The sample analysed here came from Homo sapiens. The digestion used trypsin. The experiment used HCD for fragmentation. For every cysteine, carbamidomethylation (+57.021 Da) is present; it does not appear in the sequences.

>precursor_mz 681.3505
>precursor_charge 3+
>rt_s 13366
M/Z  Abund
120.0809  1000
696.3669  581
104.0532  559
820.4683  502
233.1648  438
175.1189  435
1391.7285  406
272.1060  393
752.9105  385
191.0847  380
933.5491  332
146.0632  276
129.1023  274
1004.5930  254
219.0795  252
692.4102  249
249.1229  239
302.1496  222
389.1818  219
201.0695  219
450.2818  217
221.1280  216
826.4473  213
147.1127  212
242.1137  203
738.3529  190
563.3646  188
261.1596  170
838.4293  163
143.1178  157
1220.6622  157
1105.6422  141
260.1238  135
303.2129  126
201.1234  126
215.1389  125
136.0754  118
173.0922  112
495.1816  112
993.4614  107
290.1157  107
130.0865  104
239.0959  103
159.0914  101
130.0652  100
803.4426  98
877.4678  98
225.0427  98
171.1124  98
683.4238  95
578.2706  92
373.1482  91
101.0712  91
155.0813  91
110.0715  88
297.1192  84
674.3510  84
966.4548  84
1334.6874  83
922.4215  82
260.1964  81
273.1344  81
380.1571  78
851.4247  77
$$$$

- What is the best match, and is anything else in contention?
  - MSATFIGNN[+0.9840]TAIQELFKR, probability 0.90
- MSATFIGN[+0.9840]NTAIQELFKR, probability 0.05
Positional isomers that this scan does not fully resolve.

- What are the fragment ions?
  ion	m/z
immonium Q	101.0712
immonium M	104.0532
immonium F	120.0809
IG-28 internal	143.1178
AT-18 internal	155.0813
IG internal	171.1124
AT internal	173.0922
y1	175.1189
a2	191.0847
b2-18	201.0695
b2	219.0795
TF-28 internal	221.1280
FI-28 internal	233.1648
SAT-18 internal	242.1137
TF internal	249.1229
SAT internal	260.1238
FI internal	261.1596
b3-18	272.1060
b3	290.1157
y2	303.2129
b4-18	373.1482
y3	450.2818
y4	563.3646
y5	692.4102
y12^2+	696.3669
y13^2+	752.9105
y6-17	803.4426
y6	820.4683
y14^2+	826.4473
y7	933.5491
y8	1004.5930
y9	1105.6422
y10	1220.6622
y11	1334.6874
y12	1391.7285